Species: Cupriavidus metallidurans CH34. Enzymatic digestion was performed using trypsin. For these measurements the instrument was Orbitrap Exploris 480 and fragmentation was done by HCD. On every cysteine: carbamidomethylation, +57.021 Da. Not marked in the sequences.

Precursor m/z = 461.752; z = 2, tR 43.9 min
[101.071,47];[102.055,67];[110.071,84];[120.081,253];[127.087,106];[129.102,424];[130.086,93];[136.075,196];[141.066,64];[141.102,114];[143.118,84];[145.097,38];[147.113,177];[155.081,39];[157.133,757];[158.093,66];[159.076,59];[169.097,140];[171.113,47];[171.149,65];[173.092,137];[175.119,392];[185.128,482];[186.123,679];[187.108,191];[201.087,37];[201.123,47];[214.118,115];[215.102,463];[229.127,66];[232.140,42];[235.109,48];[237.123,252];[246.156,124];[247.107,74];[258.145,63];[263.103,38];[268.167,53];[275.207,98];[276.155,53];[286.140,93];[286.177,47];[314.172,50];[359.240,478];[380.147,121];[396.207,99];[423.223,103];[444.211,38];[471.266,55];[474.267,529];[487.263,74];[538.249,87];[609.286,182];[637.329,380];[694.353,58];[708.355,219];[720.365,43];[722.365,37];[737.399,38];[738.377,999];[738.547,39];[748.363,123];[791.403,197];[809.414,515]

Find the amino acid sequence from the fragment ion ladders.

In neutral form, the 2+ precursor at m/z 461.752 has a mass of 921.489 Da.

Here is the y series, read from the C-terminus and starting from water plus a proton (19.018):
y1 175.119: +156.101 = R
y2 246.156: +71.037 = A
y3 359.240: +113.084 = L/I
y4 474.267: +115.027 = D
y5 637.329: +163.062 = Y
y6 738.377: +101.048 = T
y7 809.414: +71.037 = A
From: last y ion; to: whole peptide (MH+); difference: 113.08 = L/I

In the b series, reading runs from the N-terminus and begins at a proton (1.007):
b2 185.128: +184.121 = a gap (could be A + L/I, in either order)
b3 286.177: +101.049 = T

Answer: the peptide is LATYDLAR, with calculated mass 921.492 Da. Note that the steps do not separate L from I.

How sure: almost certain, 99%
Peaks accounted for:
imm. Y 136.075
internal-AT-CO 145.097
internal-AT-H2O 155.081
a2 157.133
y1-NH3 158.093
internal-AT 173.092
y1 175.119
b2 185.128
y2-NH3 229.127
y2 246.156
b3-H2O 268.167
b3 286.177
y3 359.240
internal-TYD 380.147
y7-H2O 2+ 396.207
y4 474.267
y5 637.329
y6-H2O 720.365
y6 738.377
y7-H2O 791.403
y7 809.414